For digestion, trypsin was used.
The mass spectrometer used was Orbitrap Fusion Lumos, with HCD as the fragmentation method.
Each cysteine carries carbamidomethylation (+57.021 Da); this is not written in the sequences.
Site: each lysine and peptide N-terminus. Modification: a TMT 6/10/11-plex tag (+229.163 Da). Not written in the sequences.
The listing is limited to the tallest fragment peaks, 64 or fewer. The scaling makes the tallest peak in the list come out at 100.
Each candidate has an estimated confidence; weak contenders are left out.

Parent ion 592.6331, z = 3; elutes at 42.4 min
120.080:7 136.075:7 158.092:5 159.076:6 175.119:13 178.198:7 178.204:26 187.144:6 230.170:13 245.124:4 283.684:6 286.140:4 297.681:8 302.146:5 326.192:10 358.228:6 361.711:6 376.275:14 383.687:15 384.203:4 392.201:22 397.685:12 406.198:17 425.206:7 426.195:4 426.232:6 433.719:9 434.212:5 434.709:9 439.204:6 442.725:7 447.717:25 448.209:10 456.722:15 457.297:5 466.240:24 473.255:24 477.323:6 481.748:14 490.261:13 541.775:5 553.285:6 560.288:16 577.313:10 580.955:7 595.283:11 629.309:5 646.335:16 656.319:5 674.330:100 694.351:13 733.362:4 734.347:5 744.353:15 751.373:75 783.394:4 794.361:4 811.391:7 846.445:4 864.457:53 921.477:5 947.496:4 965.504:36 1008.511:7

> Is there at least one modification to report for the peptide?
No.

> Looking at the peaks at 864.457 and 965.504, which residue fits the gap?
The difference is 101.047, which corresponds to threonine (T), residue mass 101.048.

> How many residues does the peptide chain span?
Peptide length = 14 residues.

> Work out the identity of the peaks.
y_1 +R: 175.119
y_4 +FGS: 466.240
y_5 +E: 595.283
y_6 +V: 694.351
y_7 +G: 751.373
y_8 +I: 864.457
y_9 +T: 965.504
b_1 +Q: 358.228
b_2 +D: 473.255
b_3 +S: 560.288
b_4 +N: 674.330
b_5 +H: 811.391
b_5++: 406.198
b_6++ +T: 456.722
b_8++ +IG: 541.775
y_1-NH3: 158.092
y_2-NH3: 245.124
y_3-NH3: 302.146
y_7-H2O: 733.362
y_7-NH3: 734.347
y_8-H2O: 846.445
y_9-H2O: 947.496
b_4-H2O: 656.319
b_5-NH3: 794.361
b_5-NH3++: 397.685
b_6-H2O++: 447.717
b_6-NH3++: 448.209
a_4: 646.335
a_5: 783.394
internal GVE: 286.140
immonium F: 120.080
tag ion: 230.170

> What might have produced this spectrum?
#1 QDSNHTIGVEFGSR (firm, 99%)

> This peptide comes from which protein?
Ras-related protein Rab-4B (Rab4b, Q91ZR1), residues 35 to 48.

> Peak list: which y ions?
y1, y4, y5, y6, y7, y8 and y9.